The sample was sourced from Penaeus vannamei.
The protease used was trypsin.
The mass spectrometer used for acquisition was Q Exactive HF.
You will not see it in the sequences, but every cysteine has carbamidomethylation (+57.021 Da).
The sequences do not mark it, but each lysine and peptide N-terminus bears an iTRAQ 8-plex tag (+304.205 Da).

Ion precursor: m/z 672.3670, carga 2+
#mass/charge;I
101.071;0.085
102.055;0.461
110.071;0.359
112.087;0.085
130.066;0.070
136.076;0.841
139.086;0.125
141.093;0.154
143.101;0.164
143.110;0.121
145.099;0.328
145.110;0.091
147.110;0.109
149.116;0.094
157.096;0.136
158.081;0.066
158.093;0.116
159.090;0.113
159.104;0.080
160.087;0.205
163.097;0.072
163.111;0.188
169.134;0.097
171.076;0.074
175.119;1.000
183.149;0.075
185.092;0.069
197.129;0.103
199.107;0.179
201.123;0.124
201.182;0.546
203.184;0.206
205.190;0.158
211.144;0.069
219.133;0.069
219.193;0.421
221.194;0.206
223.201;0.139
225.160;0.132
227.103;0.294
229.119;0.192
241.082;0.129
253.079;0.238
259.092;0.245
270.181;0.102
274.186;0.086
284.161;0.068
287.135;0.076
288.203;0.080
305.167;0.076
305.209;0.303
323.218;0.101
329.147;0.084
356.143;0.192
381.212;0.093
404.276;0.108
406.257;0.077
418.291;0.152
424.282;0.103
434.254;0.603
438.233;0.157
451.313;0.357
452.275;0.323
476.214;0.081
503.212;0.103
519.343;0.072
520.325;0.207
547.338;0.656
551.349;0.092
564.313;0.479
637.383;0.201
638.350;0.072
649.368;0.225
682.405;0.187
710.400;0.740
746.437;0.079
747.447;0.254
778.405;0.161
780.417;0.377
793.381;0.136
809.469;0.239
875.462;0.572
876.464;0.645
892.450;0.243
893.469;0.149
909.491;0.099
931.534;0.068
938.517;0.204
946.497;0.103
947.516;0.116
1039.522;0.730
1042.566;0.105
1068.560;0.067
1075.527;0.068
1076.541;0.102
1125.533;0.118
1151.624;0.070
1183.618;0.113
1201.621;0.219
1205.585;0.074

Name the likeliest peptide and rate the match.
1. FVNDIFER | 90%

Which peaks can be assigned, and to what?
m/z 175.119: y1
m/z 564.313: y4
m/z 793.381: y6
m/z 892.450: y7
m/z 452.275: b1
m/z 551.349: b2
m/z 780.417: b4
m/z 158.093: y1-NH3
m/z 287.135: y2-NH3
m/z 424.282: a1
m/z 102.055: imm E
m/z 112.087: imm R-NH3

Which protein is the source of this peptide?
Histone H2B (Fragments) (P83863), residues 56 to 63; number of other genes with the same peptide: 9.

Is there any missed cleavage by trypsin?
Missed cleavages: none.

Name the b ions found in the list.
b1, b2 and b4.